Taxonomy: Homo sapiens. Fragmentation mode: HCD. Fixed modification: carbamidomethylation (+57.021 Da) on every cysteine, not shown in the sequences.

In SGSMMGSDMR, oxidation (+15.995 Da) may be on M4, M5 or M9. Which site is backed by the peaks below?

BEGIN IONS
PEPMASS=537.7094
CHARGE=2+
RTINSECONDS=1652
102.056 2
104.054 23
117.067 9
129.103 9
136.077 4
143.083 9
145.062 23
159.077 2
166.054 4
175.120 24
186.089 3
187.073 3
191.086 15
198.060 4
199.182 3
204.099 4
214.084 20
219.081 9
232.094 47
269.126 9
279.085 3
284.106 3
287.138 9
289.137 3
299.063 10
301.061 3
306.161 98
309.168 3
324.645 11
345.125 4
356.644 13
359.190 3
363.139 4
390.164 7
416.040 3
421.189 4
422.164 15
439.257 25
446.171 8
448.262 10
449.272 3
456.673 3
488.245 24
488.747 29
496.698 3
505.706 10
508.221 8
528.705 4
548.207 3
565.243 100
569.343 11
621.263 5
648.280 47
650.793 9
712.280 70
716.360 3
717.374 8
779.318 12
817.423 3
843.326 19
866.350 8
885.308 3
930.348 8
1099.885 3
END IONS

Take y6++ at 356.644, b4 at 363.139 and y6 at 712.280: this evidence fits M5 and not M4. y2 at 306.161, y4 at 508.221 and y5 at 565.243 can be matched with the modification on M5, but not with it on M9. The position is M5, as in SGSMM[Oxidation]GSDMR.

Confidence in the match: firm
Fragment assignments: imm(M) 104.054; a2 117.067; b2 145.062; y1 175.120; int. SM-CO 191.086; a3 204.099; b3-H2O 214.084; int. SM 219.081; b3 232.094; int. MM[Oxidation] 279.085; y2-NH3 289.137; y2 306.161; y6-CH4SO++ 324.645; b4-H2O 345.125; y6++ 356.644; b4 363.139; y7-CH4SO++ 390.164; y3 421.189; y7++ 422.164; b5-CH4SO 446.171; y8-H2O++ 456.673; precursor-CH4SO++ 505.706; y4 508.221; precursor-H2O++ 528.705; y5 565.243; y6-CH4SO 648.280; y6 712.280; y7-CH4SO 779.318; y7 843.326; y8-CH4SO 866.350; y8 930.348